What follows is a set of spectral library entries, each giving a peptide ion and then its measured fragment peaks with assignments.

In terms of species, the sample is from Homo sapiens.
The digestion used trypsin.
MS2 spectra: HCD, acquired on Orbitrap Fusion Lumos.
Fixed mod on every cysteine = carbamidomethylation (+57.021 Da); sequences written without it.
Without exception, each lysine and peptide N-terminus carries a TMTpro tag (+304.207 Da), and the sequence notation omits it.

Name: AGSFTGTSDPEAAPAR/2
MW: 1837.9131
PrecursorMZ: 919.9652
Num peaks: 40
175.12 3 y1
178.40 9
178.41 40
230.17 5
305.21 4 whole tag
326.18 5 y3-NH3
343.21 4 y3
348.26 3 a1
376.25 7 b1
433.27 5 b2
451.32 3
485.28 10 y5
520.31 5 b3
667.37 4 b4
677.42 11
711.38 100 y7
734.40 4
768.42 5 b5
791.46 3
848.44 3
856.44 3
887.98 38
892.51 3
910.96 3 prec-H2O++
911.49 4
947.51 4
1048.56 3
1071.50 3 y11
1110.54 3 b9-H2O
1128.55 36 b9
1162.60 5
1463.67 7 y15
1613.80 3
1614.81 5
1618.81 3
1619.82 5
1677.79 10
1678.79 13
1682.80 9
1683.80 16
P(correct): 99%

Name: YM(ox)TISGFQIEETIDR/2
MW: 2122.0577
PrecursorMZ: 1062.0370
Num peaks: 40
114.50 3
175.12 14 y1
178.40 14
178.41 12
230.17 5
305.21 5 whole tag
419.26 3
440.28 15 a1
451.32 4
468.28 11 b1
504.28 5 y4
615.31 3 b2
633.32 4 y5
652.36 3 b3-CH4SO
661.39 10
765.45 3 b4-CH4SO
1021.53 4
1030.04 13 prec-CH4SO++
1030.54 100
1207.59 4 y10
1208.60 5 y10 13C
1294.63 6 y11
1295.63 10
1407.71 5 y12
1408.71 8 y12 13C
1462.79 3
1463.79 4
1508.76 3 y13
1509.76 7
1591.80 4 y14-CH4SO
1592.80 12
1755.86 3
1885.95 3
1897.93 4
1898.93 13
1899.93 18
1902.94 12
1904.95 20
1963.94 4
1967.96 4
P(correct): 99%